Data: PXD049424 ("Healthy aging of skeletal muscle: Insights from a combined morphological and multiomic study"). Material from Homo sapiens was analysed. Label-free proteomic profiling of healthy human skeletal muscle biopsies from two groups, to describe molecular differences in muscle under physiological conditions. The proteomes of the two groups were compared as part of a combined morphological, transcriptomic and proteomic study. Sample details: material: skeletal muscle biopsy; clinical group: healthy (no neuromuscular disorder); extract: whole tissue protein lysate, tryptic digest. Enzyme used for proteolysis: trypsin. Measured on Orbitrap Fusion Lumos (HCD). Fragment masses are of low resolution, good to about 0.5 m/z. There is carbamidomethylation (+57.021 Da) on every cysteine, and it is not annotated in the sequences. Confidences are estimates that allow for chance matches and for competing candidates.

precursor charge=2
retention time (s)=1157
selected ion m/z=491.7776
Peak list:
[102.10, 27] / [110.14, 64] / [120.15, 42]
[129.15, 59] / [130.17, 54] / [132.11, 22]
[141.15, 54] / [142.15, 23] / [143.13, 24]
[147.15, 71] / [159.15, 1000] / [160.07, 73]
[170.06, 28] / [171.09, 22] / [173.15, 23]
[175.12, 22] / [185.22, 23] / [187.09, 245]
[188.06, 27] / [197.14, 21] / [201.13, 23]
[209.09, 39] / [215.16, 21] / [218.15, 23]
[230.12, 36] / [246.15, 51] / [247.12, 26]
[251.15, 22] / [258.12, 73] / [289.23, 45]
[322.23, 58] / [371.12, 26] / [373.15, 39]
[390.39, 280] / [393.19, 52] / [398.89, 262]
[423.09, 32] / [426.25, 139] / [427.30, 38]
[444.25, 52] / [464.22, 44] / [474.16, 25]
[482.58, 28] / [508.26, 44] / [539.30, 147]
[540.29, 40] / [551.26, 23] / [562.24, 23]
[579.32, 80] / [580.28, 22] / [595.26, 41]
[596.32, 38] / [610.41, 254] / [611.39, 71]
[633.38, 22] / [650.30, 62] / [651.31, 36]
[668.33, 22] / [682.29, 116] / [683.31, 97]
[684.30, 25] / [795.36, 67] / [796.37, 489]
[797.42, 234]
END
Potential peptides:
1. SVWAIHAAK (0.99)
Precursor error: +1.1 ppm
Explained intensity: 43%
Bonds covered: 7 of 8
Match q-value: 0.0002
Measured neutral mass: 981.541 Da
Fragment matches:
110.14	imm(H)
129.15	y1-H2O
147.15	y1
187.09	b2
201.13	y2-NH3
218.15	y2
289.23	y3
373.15	b3
398.89	y7 2+
426.25	y4
427.30	y4 13C
444.25	b4
539.30	y5
540.29	y5 13C
610.41	y6
611.39	y6 13C
796.37	y7
797.42	y7 13C